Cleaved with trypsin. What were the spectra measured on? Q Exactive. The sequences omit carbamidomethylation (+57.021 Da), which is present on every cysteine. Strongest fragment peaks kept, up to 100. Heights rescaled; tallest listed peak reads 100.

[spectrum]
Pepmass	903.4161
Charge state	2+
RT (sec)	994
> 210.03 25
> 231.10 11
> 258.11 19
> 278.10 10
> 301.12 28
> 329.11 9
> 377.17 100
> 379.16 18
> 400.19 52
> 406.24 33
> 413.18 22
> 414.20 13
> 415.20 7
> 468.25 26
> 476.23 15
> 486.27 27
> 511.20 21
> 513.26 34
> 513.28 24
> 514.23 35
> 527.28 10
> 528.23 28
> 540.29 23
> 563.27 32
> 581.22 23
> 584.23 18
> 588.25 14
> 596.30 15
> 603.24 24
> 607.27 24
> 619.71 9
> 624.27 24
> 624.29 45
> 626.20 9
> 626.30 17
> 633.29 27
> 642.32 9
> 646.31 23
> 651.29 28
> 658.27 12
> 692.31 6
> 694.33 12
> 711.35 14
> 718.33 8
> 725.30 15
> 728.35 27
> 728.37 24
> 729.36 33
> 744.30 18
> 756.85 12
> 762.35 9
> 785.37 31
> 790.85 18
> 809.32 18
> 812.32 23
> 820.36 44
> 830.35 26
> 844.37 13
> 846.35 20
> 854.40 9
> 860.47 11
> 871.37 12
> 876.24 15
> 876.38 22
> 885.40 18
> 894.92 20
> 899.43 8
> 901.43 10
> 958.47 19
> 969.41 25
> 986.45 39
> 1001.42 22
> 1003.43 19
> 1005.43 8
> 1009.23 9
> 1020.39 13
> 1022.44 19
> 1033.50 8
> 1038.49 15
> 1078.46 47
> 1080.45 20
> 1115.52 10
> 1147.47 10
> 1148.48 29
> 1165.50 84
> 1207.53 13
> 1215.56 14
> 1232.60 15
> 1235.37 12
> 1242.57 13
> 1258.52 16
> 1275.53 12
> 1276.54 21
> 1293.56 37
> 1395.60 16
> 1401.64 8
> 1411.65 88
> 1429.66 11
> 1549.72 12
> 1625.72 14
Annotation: y3 = 377.17, y4 = 476.23, y5 = 563.27, y6 = 692.31, y7 = 820.36, y10 = 1078.46, y11 = 1165.50, y12 = 1293.56, b4 = 400.19, b7 = 728.35, b8 = 785.37, b9 = 899.43, b10 = 986.45, b14 = 1429.66, y9-H2O = 1003.43, y11-H2O = 1147.47, y11-NH3 = 1148.48, y12-H2O = 1275.53, y12-NH3 = 1276.54, b6-NH3 = 624.29, b10-NH3 = 969.41, b14-H2O = 1411.65, a10 = 958.47, int(DNAL) = 414.20
Possible identities:
- VDNALQSGNSQESVTEQ	firm, 99%
Modifications: none
Calculated monoisotopic mass: 1804.8075 Da
Precursor mass error: +5.6 ppm
Intensity explained: 38%
Cleavages seen: 11 of 16
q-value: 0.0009
Order not fixed by the main ion series: V1-A4, T15-Q17